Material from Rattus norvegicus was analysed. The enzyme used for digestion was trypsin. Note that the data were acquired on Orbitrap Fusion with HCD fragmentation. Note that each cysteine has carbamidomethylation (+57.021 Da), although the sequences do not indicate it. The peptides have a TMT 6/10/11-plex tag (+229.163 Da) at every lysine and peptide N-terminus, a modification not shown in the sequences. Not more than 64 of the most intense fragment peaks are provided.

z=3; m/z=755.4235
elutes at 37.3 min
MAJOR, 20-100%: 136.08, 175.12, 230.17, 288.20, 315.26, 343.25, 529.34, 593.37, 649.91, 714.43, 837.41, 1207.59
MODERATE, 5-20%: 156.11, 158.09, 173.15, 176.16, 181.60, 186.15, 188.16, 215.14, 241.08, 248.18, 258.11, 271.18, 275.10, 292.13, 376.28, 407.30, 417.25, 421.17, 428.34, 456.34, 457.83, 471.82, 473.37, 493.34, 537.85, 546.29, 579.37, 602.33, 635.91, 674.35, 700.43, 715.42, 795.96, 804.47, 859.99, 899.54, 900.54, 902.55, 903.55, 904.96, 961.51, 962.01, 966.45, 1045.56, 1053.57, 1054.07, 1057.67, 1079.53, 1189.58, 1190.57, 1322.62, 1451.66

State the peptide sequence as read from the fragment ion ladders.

The 3+ precursor ion, m/z 755.4235, has neutral mass 2263.249 Da.

From the C-terminus, the y series, with water plus one proton (19.018) as its origin:
y1 175.12: +156.10 = R
y2 288.20: +113.08 = L/I
y3 417.25: +129.05 = E
y4 546.29: +129.04 = E
y5 674.35: +128.06 = Q
y6 837.41: +163.06 = Y
y7 966.45: +129.04 = E
y8 1079.53: +113.08 = L/I
y9 1207.59: +128.06 = Q
y10 1322.62: +115.03 = D
y11 1451.66: +129.04 = E
Remainder from the last y ion to MH+: 812.60 = a gap, left open

b series, reading in from the N-terminus, initial value a proton (1.007):
b1 343.25: +342.24 = L/I with the terminal +229.16
b2 456.34: +113.09 = L/I
b ion 1057.67: +601.33 = a gap, left open

b 456.34 plus y 1451.66 differs from the neutral mass plus two protons by 357.26 = K(+229.16)

matched_peptide = LIKEDQLEYQEELR; calculated_mass = 2263.247 Da. The steps do not tell L from I, so the letters chosen there are not shown by the ladders.

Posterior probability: 99%
Explained peaks: 529.34 b5++ | 230.17 tag ion | 288.20 y2 | 175.12 y1 | 343.25 b1 | 714.43 b8++ | 593.37 b6++ | 1207.59 y9 | 649.91 b7++ | 837.41 y6 | 315.26 a1 | 136.08 Y immonium | 456.34 b2 | 417.25 y3 | 158.09 y1-NH3 | 1190.57 y9-NH3 | 966.45 y7 | 271.18 y2-NH3 | 795.96 b9++ | 292.13 internal YQ | 1079.53 y8 | 471.82 b4++ | 962.01 y13++ isotope | 1189.58 y9-H2O | 407.30 b3++ | 1322.62 y10 | 715.42 internal IKED | 1451.66 y11 | 258.11 internal QE | 674.35 y5 | 904.96 y12++ | 859.99 b10++ | 428.34 a2 | 961.51 y13++ | 1057.67 b5 | 546.29 y4 | 602.33 internal KED | 421.17 internal EYQ